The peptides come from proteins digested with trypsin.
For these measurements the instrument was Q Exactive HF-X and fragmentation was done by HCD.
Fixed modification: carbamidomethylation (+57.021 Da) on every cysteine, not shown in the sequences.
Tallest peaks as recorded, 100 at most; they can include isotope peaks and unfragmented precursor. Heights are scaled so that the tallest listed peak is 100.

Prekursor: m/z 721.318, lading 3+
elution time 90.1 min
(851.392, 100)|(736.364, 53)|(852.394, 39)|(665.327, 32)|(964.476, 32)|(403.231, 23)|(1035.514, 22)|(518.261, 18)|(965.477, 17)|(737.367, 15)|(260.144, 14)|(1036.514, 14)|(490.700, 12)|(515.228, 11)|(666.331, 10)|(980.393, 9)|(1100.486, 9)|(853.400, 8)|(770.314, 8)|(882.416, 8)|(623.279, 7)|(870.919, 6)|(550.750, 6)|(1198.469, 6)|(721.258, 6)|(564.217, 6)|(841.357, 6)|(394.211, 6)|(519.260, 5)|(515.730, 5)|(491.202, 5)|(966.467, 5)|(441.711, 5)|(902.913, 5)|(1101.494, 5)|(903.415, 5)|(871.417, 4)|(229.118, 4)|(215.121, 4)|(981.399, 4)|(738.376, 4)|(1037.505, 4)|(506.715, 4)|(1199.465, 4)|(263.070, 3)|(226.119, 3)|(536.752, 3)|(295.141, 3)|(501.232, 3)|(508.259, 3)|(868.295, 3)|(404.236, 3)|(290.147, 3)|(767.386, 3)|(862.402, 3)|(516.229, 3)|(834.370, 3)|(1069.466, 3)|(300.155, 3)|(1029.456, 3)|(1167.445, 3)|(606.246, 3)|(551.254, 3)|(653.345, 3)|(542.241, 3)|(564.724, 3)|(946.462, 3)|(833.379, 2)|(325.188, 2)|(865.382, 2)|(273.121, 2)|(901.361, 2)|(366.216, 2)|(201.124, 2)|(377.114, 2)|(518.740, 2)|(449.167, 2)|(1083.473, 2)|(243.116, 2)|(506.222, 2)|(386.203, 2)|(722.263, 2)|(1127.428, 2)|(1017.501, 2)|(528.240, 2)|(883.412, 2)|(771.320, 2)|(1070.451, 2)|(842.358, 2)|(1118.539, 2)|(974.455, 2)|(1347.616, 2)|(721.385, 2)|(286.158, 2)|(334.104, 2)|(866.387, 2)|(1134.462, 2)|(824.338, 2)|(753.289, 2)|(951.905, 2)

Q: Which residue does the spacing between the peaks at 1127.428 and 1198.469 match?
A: Between the peaks lies a gap of 71.041, matching alanine (A), for which the residue mass is 71.037.

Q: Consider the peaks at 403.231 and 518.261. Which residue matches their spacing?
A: The gap equals 115.030 and corresponds to aspartate (D), which has a residue mass of 115.027.

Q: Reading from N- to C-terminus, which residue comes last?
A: It is arginine (R).

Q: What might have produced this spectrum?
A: {"MKPAGS[Phospho]VNDM[Oxidation]ALDAFDLDR": "very strong, 99%"}

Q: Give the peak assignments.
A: y7 (851.392), y6 (736.364), y7 iso1 (852.394), y5 (665.327), y8 (964.476), y3 (403.231), y9 (1035.514), y4 (518.261), y8 iso1 (965.477), y6 iso1 (737.367), b2 (260.144), y9 iso1 (1036.514), b9^2 (490.700), b10-H3PO4^2 (515.228), y5 iso1 (666.331), b9 (980.393), b11-H3PO4 (1100.486), y7 iso2 (853.400), b9-H3PO4 (882.416), b11-H3PO4^2 (550.750), b11 (1198.469), b10^2 (564.217), y4 iso1 (519.260), b10-H3PO4^2 iso1 (515.730), b9^2 iso1 (491.202), b9-H3PO4^2 (441.711), y17-H3PO4^2 (902.913), b11-H3PO4 iso1 (1101.494), y17-H3PO4^2 iso1 (903.415), internal LD (229.118), b9 iso1 (981.399), y6 iso2 (738.376), b11 iso1 (1199.465), internal DM[Oxidation] (263.070), internal PAG (226.119), y4-NH3 (501.232), y3 iso1 (404.236), y2 (290.147), b8-H3PO4 (767.386), b10-H3PO4^2 iso2 (516.229), y7-NH3 (834.370), internal ALD (300.155), b10-H3PO4 (1029.456), b11-H3PO4^2 iso1 (551.254), b7-H3PO4 (653.345), y8-H2O (946.462), y7-H2O (833.379), y2-NH3 (273.121), internal LD-CO (201.124), internal NDM[Oxidation] (377.114), internal DAFD (449.167), b2-NH3 (243.116), y3-NH3 (386.203), b10 (1127.428), y9-H2O (1017.501), b9-H3PO4 iso1 (883.412), y12-CH4SO (1347.616), b11-CH4SO (1134.462), y17^2 (951.905)